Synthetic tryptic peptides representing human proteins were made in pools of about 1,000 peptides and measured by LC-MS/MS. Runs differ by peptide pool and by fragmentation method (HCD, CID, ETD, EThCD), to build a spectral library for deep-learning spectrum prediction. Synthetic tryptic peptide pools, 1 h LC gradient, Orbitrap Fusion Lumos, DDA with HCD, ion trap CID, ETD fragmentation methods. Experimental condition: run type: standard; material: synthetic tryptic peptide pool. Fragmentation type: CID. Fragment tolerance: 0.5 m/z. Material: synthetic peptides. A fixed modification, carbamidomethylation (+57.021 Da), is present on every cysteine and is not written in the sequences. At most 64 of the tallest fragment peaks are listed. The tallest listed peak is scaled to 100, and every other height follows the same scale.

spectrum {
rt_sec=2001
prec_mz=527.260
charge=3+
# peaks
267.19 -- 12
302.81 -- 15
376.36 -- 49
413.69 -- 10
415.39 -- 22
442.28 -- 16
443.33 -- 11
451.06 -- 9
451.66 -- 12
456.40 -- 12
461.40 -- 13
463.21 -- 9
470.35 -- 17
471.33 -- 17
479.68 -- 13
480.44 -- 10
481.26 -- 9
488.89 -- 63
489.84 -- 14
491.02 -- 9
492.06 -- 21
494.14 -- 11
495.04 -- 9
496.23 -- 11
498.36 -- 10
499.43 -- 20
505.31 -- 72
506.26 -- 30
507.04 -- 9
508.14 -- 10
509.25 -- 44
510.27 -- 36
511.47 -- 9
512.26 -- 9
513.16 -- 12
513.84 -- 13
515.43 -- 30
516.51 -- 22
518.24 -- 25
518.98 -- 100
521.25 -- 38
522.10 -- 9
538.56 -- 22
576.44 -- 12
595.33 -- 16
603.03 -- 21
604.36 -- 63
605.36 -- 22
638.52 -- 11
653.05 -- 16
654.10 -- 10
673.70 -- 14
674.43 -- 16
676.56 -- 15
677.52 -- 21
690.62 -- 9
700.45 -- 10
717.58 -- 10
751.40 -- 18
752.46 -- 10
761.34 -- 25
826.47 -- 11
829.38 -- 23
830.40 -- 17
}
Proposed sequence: KFPPDDEFVEAASK
Reliability: 99%
PTMs: none | Chemical formula: C72H106N16O24 | Calculated monoisotopic mass: 1578.7566 Da | Explained intensity: 41% | Cleavages seen: 9 of 13 | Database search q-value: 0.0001 | Observed mass: 1578.758 Da
Explained peaks: 376.36 (y7(2+) or y4); 415.39 (b7(2+)); 470.35 (b4); 488.89 (b8(2+)); 498.36 (y9(2+)); 505.31 (y5); 506.26 (y5 iso1); 521.25 (precursor-18(3+)); 538.56 (b9(2+)); 603.03 (b10(2+)); 604.36 (y6); 605.36 (y6 iso1); 638.52 (b11(2+)); 653.05 (y12(2+)); 700.45 (b6); 717.58 (b13(2+) or y13-18(2+)); 751.40 (y7); 752.46 (y7 iso1); 829.38 (b7)